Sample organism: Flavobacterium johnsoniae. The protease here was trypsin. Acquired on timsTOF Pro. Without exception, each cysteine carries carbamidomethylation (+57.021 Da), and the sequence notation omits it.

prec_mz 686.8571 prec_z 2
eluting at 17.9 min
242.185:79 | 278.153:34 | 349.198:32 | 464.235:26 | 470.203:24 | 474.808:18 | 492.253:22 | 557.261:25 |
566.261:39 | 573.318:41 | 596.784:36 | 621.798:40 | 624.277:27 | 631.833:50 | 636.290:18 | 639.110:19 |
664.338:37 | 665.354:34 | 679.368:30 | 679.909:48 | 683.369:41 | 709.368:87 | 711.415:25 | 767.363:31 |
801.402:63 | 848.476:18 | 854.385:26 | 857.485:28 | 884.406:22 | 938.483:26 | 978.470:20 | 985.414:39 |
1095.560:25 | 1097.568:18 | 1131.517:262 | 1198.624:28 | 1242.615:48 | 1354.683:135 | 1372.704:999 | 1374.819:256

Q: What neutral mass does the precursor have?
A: Using (m/z − 1.00728) × 2, the mass is 1371.700 Da.

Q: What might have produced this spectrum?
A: LKSNEHTVWMK (confidence 0.99)

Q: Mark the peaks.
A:
- b2, 242.19
- y2, 278.15
- y3, 464.24
- y9-H2O²⁺, 557.26
- y9²⁺, 566.26
- y10-NH3²⁺, 621.80
- y5, 664.34
- b6, 709.37
- y6, 801.40
- b9, 1095.56
- y9, 1131.52
- y10-NH3, 1242.62
- p, 1372.70

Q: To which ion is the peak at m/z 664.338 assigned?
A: The annotation at m/z 664.338 is y5, which stands for the last 5 residues (TVWMK), charge 1+.